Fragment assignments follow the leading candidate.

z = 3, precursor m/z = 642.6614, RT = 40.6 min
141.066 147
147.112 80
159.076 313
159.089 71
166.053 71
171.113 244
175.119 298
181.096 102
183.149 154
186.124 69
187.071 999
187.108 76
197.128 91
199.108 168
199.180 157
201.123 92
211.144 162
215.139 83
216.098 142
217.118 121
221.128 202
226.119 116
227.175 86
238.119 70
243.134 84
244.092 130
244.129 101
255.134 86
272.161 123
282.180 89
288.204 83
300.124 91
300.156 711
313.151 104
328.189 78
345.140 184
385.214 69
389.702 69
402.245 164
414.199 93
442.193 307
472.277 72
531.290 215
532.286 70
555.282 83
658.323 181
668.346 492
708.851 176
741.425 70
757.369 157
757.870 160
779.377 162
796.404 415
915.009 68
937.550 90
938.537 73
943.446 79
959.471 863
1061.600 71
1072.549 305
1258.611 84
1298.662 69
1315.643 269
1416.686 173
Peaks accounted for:
y1+ +R 175.119
y2+ +I 288.204
y3+ +N 402.245
y4+ +E 531.290
y5+ +H 668.346
y6+ +Q 796.404
y7+ +Y 959.471
y8+ +I 1072.549
y11+ +GGE 1315.643
y11++ 658.323
y12+ +T 1416.686
y12++ 708.851
y13++ +P 757.369
b2+ +GE 187.071
b3+ +L 300.156
b12+ 1258.611
y3-NH3+ 385.214
y6-NH3+ 779.377
y6-H2O++ 389.702
a2+ 159.076
a3+ 272.161
int. PT-CO 171.113
int. PT-H2O 181.096
int. IP-CO 183.149
int. PT 199.108
int. LI-CO 199.180
int. IP 211.144
int. EL-CO 215.139
int. TGG 216.098
int. LI 227.175
int. EL 243.134
int. EN 244.092
int. PTGG 313.151
int. TGGE 345.140
int. PTGGE 442.193
y13++ isotope 757.870
Interpretation: GELIPTGGEIYQHENIR (prob. 0.99)
Calculated mass: 1924.9643 Da
Matched intensity: 78%
Cleavages seen: 13 of 16
Precursor neutral mass: 1924.962 Da

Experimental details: Organism of origin: Madurella mycetomatis. Conditions of this sample: strain: MM55; material: mycelia; treatment: iron limitation; time: 7 days; medium: iron-deplete yeast nitrogen base with glucose and glutamine, pH 6.5; extract: SDS lysate, FASP tryptic digest. Digestion enzyme: trypsin. Instrument: Q Exactive (fragmentation by HCD).